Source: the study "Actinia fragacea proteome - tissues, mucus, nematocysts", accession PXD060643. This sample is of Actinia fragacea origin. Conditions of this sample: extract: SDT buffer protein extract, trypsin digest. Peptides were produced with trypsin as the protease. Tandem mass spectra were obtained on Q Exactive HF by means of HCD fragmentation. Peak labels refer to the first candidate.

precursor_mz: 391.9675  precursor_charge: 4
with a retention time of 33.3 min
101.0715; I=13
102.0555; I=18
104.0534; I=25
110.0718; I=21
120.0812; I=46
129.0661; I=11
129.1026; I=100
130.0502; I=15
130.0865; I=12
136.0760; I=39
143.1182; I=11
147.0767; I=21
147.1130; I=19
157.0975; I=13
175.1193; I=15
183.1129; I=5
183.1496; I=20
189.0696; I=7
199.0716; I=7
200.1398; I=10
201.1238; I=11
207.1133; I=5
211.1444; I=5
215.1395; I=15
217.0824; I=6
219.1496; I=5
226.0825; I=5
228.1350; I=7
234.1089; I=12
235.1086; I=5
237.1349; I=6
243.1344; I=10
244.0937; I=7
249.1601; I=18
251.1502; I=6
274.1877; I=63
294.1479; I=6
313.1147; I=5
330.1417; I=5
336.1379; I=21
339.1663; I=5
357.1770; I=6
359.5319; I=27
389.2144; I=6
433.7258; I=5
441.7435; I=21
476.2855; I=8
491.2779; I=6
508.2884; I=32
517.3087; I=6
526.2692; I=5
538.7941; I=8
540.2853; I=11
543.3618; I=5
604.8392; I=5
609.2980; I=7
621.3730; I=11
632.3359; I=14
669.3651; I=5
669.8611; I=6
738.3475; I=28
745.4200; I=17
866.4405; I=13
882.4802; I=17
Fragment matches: 175.1193 (y1+) | 274.1877 (y2+) | 389.2144 (y3+) | 517.3087 (y4+) | 632.3359 (y5+) | 745.4200 (y6+) | 882.4802 (y7+) | 441.7435 (y7++) | 491.2779 (y8++) | 604.8392 (y10++) | 669.3651 (y11++) | 129.0661 (b2+) | 228.1350 (b3+) | 357.1770 (b4+) | 339.1663 (b4-H2O+) | 101.0715 (a2+) | 200.1398 (a3+) | 102.0555 (Imm-E) | 110.0718 (Imm-H) | 669.8611 (y11++ M+1)
Peptide matches:
* AGVENLVHIDKDVR | high
Error: +2.5 ppm
Intensity explained: 29%
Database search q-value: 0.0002
Protein: Alpha-adducin-like (LOC116291292, A0A6P8HNR1)
Location: 319-332
Precursor neutral mass: 1563.841 Da
Residues the ladder does not order: A1-G2, N5-L6